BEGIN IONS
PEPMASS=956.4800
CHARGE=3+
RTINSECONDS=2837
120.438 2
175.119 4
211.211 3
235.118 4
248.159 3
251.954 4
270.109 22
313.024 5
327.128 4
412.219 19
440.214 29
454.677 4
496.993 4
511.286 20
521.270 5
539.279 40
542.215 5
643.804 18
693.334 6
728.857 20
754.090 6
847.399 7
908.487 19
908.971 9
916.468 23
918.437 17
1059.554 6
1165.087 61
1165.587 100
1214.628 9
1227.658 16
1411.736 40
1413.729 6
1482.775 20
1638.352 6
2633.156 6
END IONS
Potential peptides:
1) PGDGLVPDTAEPHVAPSPTLPSTEDVIR	90%
Molecular formula: C125H199N33O44; Precursor mass error: -5.8 ppm; From protein: ARF GTPase-activating protein GIT2 (GIT2, Q14161); Organism: Homo sapiens; Precursor neutral mass: 2866.418 Da
Peaks accounted for:
ion	m/z
y22 2+ isotope	1165.587
y22 2+	1165.087
y13	1411.736
b6	539.279
b5	440.214
y8	916.468
b3	270.109
a6	511.286
b15 2+	728.857
y14	1482.775
a5	412.219
y17 2+	908.487
b13 2+	643.804
y11	1227.658
y23 2+	1214.628
b14 2+	693.334
b6-H2O	521.270
b4	327.128
internal-PH	235.118
y1	175.119

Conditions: The sample analysed here came from Homo sapiens. For these spectra the fragmentation method was HCD.